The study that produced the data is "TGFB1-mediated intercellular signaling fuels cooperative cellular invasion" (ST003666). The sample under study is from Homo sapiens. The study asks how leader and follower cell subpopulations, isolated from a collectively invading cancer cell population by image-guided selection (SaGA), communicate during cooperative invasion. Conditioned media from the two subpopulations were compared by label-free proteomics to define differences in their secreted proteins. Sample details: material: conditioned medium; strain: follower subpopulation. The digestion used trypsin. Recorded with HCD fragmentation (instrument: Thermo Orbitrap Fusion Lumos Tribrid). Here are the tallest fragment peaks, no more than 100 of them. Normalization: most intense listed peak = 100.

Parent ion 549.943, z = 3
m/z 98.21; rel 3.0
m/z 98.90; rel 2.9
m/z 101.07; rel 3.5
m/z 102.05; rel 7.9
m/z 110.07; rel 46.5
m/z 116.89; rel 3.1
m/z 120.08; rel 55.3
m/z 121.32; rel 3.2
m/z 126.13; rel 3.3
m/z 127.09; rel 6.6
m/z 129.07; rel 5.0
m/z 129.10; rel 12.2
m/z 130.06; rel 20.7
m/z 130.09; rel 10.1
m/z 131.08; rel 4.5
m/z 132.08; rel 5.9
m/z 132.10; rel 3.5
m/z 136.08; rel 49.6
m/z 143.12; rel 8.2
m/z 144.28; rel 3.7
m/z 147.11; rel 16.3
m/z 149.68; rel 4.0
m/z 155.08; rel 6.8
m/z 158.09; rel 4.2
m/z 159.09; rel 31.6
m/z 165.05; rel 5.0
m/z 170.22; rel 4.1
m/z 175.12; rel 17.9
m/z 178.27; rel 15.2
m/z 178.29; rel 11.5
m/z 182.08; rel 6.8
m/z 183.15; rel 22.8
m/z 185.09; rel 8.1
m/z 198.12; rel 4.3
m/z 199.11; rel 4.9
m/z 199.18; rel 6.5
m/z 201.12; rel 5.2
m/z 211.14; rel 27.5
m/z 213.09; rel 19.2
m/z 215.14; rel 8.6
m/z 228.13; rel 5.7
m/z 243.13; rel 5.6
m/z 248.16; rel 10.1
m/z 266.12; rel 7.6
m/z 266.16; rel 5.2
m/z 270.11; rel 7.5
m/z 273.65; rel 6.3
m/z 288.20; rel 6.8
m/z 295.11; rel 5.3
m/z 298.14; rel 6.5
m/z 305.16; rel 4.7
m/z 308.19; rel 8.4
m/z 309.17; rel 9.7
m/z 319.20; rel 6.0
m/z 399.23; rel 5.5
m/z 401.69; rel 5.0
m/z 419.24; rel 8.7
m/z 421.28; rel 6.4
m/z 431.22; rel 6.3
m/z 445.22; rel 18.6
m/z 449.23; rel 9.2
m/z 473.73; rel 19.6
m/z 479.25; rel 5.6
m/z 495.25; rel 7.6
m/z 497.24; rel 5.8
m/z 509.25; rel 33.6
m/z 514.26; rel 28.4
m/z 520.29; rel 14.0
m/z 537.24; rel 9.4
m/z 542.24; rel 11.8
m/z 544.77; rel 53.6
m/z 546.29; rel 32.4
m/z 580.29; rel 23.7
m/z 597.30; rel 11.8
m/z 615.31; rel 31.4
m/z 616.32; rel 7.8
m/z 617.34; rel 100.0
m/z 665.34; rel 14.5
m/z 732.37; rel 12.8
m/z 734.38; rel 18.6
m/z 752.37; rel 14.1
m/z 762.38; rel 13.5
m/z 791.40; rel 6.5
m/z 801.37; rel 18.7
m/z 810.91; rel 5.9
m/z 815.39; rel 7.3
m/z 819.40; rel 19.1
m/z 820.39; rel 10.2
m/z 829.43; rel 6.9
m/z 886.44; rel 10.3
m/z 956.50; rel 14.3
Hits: {"RLEDTFGPDPTMIR": "almost certain, 99%"}
PTMs: none
Calculated monoisotopic mass: 1646.8086 Da
Matched intensity: 34%
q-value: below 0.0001
Protein: CCN family member 2 (CCN2, P29279)
Taxon: Homo sapiens
Precursor neutral mass: 1646.807 Da
Marked peaks: 102.05 [Imm-E], 120.08 [Imm-F], 127.09 [b2-17^2+], 158.09 [y1-17], 175.12 [y1], 270.11 [internal-GPD], 288.20 [y2], 309.17 [y5^2+], 399.23 [b3], 401.69 [b7-17^2+], 419.24 [y3], 497.24 [b4-17], 514.26 [b4], 520.29 [y4], 597.30 [b5-18], 615.31 [b5], 617.34 [y5], 732.37 [y6], 734.38 [a6], 762.38 [b6], 819.40 [b7], 829.43 [y7], 886.44 [y8]